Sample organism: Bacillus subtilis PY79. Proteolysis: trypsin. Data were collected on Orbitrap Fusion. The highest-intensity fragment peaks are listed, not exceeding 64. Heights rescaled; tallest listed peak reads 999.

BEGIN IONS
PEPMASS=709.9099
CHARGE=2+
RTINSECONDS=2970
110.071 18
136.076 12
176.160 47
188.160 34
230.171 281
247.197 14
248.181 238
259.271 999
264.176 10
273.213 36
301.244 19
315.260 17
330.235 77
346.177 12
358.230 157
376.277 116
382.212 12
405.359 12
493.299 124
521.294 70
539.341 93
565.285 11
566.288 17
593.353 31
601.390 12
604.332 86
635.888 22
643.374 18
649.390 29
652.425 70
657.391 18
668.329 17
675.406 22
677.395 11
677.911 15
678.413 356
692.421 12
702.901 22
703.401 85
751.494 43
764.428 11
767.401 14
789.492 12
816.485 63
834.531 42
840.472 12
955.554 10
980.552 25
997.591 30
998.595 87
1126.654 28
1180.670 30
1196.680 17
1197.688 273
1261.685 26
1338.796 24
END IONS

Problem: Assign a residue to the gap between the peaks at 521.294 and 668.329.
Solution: A difference of 147.035 is observed; it matches methionine (M) with oxidation, residue mass 147.035.

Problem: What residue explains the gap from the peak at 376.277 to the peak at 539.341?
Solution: It works out to 163.064, which fits tyrosine (Y) (residue mass 163.063).

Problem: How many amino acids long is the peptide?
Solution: Peptide length = 7 residues.

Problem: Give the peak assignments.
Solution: 376.277 -> y1; 539.341 -> y2; 652.425 -> y3; 751.494 -> y4; 358.230 -> b1; 521.294 -> b2; 668.329 -> b3; 767.401 -> b4; 834.531 -> y5-CH4SO; 997.591 -> y6-CH4SO; 604.332 -> b3-CH4SO; 703.401 -> b4-CH4SO; 816.485 -> b5-CH4SO; 330.235 -> a1; 493.299 -> a2; 677.911 -> precursor-CH4SO++; 136.076 -> imm Y; 230.171 -> whole tag

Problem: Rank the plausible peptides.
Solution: (+229.16)-QYM(+15.99)VLYK(+229.16) (confidence 0.99)

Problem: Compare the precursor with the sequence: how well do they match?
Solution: The expected m/z is 709.9095, making the error +0.5 ppm.

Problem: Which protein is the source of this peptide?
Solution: Uncharacterized protein YnfE (ynfE, Q45069), residues 7 to 13.

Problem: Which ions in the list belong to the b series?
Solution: b1, b2, b3 and b4.

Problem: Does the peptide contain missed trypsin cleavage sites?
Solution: None.